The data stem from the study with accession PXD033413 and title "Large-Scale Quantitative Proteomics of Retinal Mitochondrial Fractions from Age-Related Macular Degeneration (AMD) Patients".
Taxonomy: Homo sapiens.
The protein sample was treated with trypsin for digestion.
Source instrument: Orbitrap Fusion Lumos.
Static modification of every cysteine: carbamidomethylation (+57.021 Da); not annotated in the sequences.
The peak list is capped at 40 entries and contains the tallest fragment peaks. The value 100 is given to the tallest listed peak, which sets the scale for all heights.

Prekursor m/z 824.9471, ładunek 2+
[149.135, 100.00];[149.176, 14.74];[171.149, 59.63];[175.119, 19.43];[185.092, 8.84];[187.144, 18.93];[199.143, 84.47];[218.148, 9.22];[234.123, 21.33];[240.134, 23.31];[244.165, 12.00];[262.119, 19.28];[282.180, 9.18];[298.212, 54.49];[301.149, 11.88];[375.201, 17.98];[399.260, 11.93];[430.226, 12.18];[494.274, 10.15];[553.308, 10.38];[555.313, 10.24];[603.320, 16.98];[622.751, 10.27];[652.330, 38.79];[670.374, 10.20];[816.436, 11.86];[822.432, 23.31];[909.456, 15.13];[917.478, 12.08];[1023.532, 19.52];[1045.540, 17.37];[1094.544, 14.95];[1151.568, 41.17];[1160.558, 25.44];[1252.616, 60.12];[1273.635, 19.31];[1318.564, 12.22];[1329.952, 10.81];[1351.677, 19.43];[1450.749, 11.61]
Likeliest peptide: VVVVTGANSGIGFETAK, 99%
Elemental formula: C73H121N19O24; Precursor mass error: -2.1 ppm; Share of listed intensity explained: 50%; Order not shown by the fragments: A7-N8, G10-I11, G12-T15, A16-K17
Ions assigned: 218.15: y_2; 652.33: y_6; 822.43: y_8; 909.46: y_9; 1094.54: y_11; 1151.57: y_12; 1252.62: y_13; 1351.68: y_14; 1450.75: y_15; 199.14: b_2; 298.21: b_3; 430.23: y_4-H2O; 171.15: a_2; 816.44: prec-NH3++; 399.26: internal VVVT
Another precursor seems to contribute: NFILDQTNVSAAAQR [z=2] - 175.12: y_1; 262.12: b_2; 375.20: b_3; 603.32: y_6; 917.48: y_9; 1045.54: y_10; 1160.56: y_11